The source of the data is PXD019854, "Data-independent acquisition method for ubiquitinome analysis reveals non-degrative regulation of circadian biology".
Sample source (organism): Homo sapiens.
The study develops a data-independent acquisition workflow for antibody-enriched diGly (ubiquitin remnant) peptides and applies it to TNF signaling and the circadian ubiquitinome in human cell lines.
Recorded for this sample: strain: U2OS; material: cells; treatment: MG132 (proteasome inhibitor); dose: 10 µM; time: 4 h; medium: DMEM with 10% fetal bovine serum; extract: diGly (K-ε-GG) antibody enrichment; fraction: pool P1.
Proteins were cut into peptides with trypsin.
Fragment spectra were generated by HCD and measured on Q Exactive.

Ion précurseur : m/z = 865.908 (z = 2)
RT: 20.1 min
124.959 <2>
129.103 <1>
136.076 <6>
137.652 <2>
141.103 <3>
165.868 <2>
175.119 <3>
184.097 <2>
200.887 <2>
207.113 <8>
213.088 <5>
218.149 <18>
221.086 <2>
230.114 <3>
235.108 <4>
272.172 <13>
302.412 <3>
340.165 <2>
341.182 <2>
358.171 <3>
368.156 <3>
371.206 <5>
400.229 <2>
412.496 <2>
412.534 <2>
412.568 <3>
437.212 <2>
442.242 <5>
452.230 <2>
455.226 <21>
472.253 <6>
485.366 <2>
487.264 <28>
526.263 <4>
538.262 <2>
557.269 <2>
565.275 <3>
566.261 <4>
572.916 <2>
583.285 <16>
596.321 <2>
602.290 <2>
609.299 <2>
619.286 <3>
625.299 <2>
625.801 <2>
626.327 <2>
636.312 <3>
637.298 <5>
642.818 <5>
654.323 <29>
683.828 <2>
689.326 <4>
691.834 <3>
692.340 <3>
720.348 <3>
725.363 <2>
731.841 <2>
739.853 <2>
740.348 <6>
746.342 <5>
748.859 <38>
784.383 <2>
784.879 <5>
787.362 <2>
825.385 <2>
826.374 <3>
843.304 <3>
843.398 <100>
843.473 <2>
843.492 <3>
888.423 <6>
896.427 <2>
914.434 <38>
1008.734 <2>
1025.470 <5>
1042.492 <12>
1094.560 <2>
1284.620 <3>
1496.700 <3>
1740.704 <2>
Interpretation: YAPDK(+114.04)QAPGSDSQPR, probability 99%
Modifications: a diglycine remnant of ubiquitin on K5; Share of listed intensity explained: 76%; Taxon: Homo sapiens
Fragment matches:
136.076,imm Y
175.119,y1
207.113,a2
213.088,int PD
235.108,b2
272.172,y2
358.171,int DK(+114.04)
371.206,int K(+114.04)Q
400.229,y3
442.242,int K(+114.04)QA
455.226,int PDK(+114.04)
487.264,y4
526.263,int APDK(+114.04)
557.269,int DK(+114.04)QA
565.275,b10++
583.285,int PDK(+114.04)Q
602.290,y5
642.818,y11++
654.323,int PDK(+114.04)QA
689.326,b5
739.853,y13-H2O++
740.348,y13-NH3++
746.342,y7
748.859,y13++
784.383,y14++
825.385,y8-H2O
826.374,y8-NH3
843.398,y8
888.423,b7
896.427,y9-H2O
914.434,y9
1025.470,b9-NH3
1042.492,b9
1284.620,y11
1496.700,y13